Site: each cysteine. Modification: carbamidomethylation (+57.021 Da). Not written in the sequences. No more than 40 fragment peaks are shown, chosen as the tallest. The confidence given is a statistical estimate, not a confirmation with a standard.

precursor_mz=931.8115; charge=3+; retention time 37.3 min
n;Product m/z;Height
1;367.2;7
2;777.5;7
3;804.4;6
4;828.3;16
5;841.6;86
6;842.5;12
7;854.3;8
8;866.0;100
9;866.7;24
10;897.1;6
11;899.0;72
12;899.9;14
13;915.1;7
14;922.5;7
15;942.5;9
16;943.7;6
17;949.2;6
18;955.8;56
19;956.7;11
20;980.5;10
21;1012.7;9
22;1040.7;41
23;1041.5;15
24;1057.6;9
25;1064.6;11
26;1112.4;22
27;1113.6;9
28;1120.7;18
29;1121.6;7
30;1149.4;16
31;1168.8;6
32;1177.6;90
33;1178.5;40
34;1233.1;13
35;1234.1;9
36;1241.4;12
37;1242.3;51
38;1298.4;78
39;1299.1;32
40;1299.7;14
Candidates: {"VVLQNCGIIDPERIEDYLAVEGYK": "99%"}
Error: +2.6 ppm
Measured neutral mass: 2792.413 Da
Stretches of unproven order: G7-I8, I9-D10, P11-R13, Y17-L18, A19-V20, G22-K24
Peak labels: 367.2 y3+; 804.4 b14++; 828.3 y21+++; 841.6 y14++; 866.0 y22+++; 899.0 y15++ or y23+++; 942.5 y8+; 943.7 y8+ iso1; 955.8 y16++; 980.5 b9-NH3+; 1040.7 y18++; 1057.6 y9+; 1064.6 b18++; 1112.4 b10+; 1113.6 b10+ iso1; 1120.7 y19++; 1149.4 b20++; 1177.6 y20++; 1241.4 y21++; 1298.4 y22++; 1299.7 y11+

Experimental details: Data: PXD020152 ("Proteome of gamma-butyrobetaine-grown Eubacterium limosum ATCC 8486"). Species sampled: Eubacterium limosum. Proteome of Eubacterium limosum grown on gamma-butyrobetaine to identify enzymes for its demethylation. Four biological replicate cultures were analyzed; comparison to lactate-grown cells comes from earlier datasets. Sample conditions: strain: ATCC 8486; genome: CP019962.1; material: cells; treatment: gamma-butyrobetaine as growth substrate; dose: 50 mM; medium: defined anaerobic low salt medium. enzyme=trypsin. The data come from Orbitrap Fusion. Low-resolution MS/MS; allow 0.5 m/z on fragment masses.